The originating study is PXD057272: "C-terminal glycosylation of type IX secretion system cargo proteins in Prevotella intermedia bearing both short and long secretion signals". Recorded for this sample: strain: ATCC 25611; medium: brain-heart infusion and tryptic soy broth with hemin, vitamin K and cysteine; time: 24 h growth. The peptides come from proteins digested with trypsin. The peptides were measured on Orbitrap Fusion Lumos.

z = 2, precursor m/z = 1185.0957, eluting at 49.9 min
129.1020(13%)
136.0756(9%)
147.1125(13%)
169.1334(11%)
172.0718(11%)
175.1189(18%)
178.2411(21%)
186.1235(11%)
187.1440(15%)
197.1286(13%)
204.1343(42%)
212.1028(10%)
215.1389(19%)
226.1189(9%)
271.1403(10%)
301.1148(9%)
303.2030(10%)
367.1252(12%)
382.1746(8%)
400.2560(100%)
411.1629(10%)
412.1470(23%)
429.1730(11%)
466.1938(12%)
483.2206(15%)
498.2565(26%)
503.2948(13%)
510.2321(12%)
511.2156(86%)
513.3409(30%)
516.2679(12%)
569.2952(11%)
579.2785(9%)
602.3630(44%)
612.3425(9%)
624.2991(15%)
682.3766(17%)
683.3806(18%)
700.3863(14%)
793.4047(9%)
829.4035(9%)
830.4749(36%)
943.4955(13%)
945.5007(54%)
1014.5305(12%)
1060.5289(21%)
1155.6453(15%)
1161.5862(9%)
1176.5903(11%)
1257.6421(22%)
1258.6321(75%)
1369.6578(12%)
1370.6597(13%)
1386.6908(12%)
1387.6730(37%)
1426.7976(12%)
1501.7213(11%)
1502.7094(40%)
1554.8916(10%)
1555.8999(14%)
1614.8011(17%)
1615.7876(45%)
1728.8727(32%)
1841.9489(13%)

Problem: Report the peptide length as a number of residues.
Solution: Residue count: 21.

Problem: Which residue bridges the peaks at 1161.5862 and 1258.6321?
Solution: A gap of 97.0459 fits proline (P), residue mass 97.0528.

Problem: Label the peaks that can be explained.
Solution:
ion	m/z
y1	175.1189
y4	503.2948
y5	602.3630
y7	830.4749
y8	945.5007
y9	1060.5289
y10	1161.5862
y11	1258.6321
y12	1387.6730
y13	1502.7094
y14	1615.7876
y15	1728.8727
y16	1841.9489
b4	429.1730
y12-H2O	1369.6578
y12-NH3	1370.6597
b4-H2O	411.1629
b4-NH3	412.1470
b5-H2O	510.2321
b5-NH3	511.2156
b6-NH3	624.2991
prec-NH3^2+	1176.5903
internal GN	172.0718
internal TL-CO	187.1440
internal TL-H2O	197.1286
internal TL	215.1389
internal GNV	271.1403
internal EGN	301.1148

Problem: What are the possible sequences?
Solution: QEGNVLLLDEPTN[Deamidated]DIDVNTLR [0.99]

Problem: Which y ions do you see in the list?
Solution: y1, y4, y5, y7, y8, y9, y10, y11, y12, y13, y14, y15 and y16.

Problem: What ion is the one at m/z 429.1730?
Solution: m/z 429.1730 corresponds to b4, i.e. the first 4 residues (QEGN), charge 1+.

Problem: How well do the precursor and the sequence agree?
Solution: Theory gives m/z 1185.0952; the error is then +0.4 ppm.

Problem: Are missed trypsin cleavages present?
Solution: The peptide contains none.